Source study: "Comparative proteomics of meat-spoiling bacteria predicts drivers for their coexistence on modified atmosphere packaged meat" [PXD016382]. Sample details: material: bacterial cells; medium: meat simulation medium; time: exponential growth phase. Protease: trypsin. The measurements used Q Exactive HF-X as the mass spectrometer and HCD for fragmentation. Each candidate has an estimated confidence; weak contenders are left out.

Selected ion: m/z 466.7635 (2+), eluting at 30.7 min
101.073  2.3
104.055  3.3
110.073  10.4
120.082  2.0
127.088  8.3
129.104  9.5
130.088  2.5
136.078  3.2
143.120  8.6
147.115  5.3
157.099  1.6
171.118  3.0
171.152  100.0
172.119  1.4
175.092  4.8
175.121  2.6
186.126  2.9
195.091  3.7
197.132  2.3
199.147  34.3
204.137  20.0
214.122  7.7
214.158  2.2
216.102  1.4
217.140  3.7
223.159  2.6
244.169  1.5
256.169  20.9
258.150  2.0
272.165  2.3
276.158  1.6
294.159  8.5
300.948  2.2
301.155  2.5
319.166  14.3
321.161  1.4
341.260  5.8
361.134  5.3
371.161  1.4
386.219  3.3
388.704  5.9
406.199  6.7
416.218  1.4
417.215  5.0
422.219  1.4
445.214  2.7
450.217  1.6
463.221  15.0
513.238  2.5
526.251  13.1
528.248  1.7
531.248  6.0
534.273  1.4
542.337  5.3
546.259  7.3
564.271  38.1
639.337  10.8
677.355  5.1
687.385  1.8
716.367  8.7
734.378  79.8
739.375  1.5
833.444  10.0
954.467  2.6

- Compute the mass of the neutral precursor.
  M = (m/z − 1.00728) × 2 = 931.512 Da.

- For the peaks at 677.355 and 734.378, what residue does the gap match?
  Here the gap is 57.023, a match for glycine (G) with its residue mass of 57.021.

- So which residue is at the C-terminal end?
  Residue: lysine (K).

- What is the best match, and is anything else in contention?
  1. VVGITGSN(deam)GK (prob. 99%)

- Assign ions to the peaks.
  m/z 129.104: y1-H2O
m/z 130.088: y1-NH3
m/z 147.115: y1
m/z 157.099: int VG
m/z 171.152: a2
m/z 186.126: y2-H2O
m/z 199.147: b2
m/z 204.137: y2
m/z 256.169: b3
m/z 272.165: int GIT
m/z 301.155: y3-H2O
m/z 319.166: y3
m/z 406.199: y4
m/z 445.214: y5-H2O
m/z 463.221: y5
m/z 546.259: y6-H2O
m/z 564.271: y6
m/z 677.355: y7
m/z 716.367: y8-H2O
m/z 734.378: y8
m/z 833.444: y9

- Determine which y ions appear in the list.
  y1, y2, y3, y4, y5, y6, y7, y8 and y9.

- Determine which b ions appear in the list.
  b2 and b3.

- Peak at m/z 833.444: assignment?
  That's y9 at m/z 833.444, in other words the last 9 residues (VGITGSNGK), charge 1+.

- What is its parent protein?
  UDP-N-acetylmuramoyl-tripeptide--D-alanyl-D-alanine ligase (murF, A0A7Z8G501, Carnobacterium divergens), residues 106 to 115 (shared; other genes: 2).